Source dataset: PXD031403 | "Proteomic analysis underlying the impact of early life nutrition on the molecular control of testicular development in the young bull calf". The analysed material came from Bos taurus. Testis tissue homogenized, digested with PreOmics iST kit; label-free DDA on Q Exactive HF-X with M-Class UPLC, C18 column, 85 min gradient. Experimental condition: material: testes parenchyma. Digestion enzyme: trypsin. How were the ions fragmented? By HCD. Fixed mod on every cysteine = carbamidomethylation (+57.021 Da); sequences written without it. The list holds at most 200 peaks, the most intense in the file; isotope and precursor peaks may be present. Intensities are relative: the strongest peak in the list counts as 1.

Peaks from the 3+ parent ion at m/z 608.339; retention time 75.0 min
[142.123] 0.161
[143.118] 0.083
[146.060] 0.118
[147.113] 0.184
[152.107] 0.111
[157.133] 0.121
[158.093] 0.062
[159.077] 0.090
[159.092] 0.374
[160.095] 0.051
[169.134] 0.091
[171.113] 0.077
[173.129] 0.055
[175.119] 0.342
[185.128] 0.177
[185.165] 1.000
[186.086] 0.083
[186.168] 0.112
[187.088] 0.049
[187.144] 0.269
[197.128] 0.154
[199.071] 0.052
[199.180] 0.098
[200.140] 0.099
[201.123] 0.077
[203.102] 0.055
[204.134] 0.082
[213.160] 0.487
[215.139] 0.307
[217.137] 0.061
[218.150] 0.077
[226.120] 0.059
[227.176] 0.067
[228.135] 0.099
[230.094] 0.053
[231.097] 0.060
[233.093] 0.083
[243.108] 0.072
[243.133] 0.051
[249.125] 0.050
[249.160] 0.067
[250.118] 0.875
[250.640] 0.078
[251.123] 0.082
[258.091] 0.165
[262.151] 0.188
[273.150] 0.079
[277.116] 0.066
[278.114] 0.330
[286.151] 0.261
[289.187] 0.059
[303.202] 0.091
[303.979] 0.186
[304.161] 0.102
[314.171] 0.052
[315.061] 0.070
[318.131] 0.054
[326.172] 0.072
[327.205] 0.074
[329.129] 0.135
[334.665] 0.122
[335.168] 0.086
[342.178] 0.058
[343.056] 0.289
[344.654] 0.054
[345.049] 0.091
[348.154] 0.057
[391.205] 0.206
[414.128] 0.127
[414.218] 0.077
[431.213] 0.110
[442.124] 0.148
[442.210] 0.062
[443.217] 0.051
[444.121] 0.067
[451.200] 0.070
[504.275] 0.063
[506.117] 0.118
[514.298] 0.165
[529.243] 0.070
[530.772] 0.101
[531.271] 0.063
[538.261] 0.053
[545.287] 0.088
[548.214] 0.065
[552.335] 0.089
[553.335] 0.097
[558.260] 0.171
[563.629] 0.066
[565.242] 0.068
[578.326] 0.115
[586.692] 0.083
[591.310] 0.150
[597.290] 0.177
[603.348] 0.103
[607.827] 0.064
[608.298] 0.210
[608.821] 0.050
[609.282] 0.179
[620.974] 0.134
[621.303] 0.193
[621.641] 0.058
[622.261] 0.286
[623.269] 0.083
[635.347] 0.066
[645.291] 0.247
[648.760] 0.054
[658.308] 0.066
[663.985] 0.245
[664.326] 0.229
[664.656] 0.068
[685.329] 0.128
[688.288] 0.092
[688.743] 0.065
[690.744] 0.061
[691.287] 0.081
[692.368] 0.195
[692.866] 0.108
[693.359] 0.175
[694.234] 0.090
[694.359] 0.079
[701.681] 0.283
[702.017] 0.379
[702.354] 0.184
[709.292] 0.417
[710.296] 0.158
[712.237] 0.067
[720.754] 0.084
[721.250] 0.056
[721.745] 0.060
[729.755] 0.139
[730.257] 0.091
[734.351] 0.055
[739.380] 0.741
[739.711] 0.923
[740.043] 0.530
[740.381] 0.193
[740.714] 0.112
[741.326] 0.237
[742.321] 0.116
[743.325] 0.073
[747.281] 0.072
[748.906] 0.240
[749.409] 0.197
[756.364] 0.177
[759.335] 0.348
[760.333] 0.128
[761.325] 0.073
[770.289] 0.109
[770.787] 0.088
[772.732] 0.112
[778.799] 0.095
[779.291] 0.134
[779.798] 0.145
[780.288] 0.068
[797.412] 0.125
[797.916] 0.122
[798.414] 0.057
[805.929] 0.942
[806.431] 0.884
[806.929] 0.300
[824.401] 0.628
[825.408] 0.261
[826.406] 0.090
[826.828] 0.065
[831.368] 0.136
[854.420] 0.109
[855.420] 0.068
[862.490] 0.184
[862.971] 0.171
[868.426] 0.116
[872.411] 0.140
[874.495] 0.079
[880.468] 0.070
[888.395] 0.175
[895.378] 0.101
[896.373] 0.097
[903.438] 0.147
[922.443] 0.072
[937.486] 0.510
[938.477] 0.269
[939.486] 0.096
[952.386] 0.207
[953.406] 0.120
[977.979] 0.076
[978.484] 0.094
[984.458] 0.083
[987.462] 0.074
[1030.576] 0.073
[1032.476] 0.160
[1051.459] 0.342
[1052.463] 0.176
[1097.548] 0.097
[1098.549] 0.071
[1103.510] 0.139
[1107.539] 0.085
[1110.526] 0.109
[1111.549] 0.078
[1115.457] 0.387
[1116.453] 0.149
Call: VLNLNEELRDIPQAAK [probable, 90%]
PTMs: none; Calculated monoisotopic mass: 1821.9949 Da; Matched intensity: 18%; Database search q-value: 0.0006; Protein: Disheveled-associated activator of morphogenesis 1 (DAAM1, A0A3Q1MPI7); Position in protein: 897-912; Species: Bos taurus; Order not shown by the fragments: V1-L2, E6-I11, P12-Q13
Peaks accounted for: 147.113 [y(1)] | 185.165 [a(2)] | 186.168 [a(2) isotope] | 200.140 [y(2)-H2O] | 201.123 [y(2)-NH3] | 213.160 [b(2)] | 218.150 [y(2)] | 289.187 [y(3)] | 327.205 [b(3)] | 514.298 [y(5)] | 635.347 [y(11)++] | 692.368 [y(12)++] | 692.866 [y(12)++ isotope] | 748.906 [y(13)++] | 749.409 [y(13)++ isotope] | 797.412 [y(14)-NH3++] | 797.916 [y(14)-NH3++ isotope] | 798.414 [y(14)-NH3++ 2nd isotope] | 805.929 [y(14)++] | 806.431 [y(14)++ isotope] | 806.929 [y(14)++ 2nd isotope]
Apparently also in the isolation window: IAEFAFEYAR, 2+, precursor 608.80. Ions: 175.119 [y(1)] | 185.128 [b(2)] | 314.171 [b(3)] | 538.261 [y(4)] | 685.329 [y(5)] | 756.364 [y(6)] | 903.438 [y(7)] | 1032.476 [y(8)] | 1103.510 [y(9)]